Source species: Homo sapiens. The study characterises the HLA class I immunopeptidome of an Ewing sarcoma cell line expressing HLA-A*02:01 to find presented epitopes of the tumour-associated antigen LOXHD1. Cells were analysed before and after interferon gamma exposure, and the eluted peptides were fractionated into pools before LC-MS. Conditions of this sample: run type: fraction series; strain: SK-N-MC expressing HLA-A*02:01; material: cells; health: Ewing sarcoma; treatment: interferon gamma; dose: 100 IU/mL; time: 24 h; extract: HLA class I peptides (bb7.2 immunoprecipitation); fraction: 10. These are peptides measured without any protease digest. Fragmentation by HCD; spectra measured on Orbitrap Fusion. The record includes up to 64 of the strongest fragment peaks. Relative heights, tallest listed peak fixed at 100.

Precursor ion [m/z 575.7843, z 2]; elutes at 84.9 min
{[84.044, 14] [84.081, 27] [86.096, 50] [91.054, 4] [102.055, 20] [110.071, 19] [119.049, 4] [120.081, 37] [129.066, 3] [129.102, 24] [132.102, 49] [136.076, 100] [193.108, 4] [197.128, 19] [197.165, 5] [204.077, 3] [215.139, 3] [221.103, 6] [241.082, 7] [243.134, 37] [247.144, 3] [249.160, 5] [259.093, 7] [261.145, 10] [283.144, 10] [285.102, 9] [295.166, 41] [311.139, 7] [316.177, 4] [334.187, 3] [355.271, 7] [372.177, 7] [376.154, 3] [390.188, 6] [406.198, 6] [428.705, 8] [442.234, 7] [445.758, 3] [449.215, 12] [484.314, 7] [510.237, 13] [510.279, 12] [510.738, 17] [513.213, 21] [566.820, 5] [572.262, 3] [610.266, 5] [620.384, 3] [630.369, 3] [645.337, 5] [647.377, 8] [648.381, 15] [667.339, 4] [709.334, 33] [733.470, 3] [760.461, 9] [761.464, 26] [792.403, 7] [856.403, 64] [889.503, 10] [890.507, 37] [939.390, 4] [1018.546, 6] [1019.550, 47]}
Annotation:
ion	m/z
y1 +L	132.102
y2 +Y	295.166
y3 +F	442.234
b2 +HM[+15.9949]	285.102
b4 +LD	513.213
b5 +P	610.266
b6 +V	709.334
b7 +F	856.403
b7^2	428.705
b8^2 +Y	510.237
b2-CH4SO	221.103
b3-CH4SO	334.187
b4-CH4SO	449.215
b6-CH4SO	645.337
b7-CH4SO	792.403
PV internal	197.128
VF internal	247.144
FY-CO internal	283.144
FY internal	311.139
M[+15.9949]LD internal	376.154
Imm-L/I	86.096
Imm-H	110.071
Imm-F	120.081
Imm-Y	136.076
b8^2 iso1	510.738
What it could be:
1. HM[+15.9949]LDPVFYL (99%)
Explained intensity: 57%; Backbone bonds with an ion: 6 of 8; From protein: Phospholipid-transporting ATPase VD (ATP10D, Q9P241); Observed mass: 1149.554 Da; Order not fixed by the main ion series: H1-M2, L3-D4
Apparently also in the isolation window: KLLEYIEEI, 2+, precursor 575.32. Ions: y2 261.145, b3 355.271, y3 390.188, b4 484.314, b5 647.377, b6 760.461, b7 889.503, b8 1018.546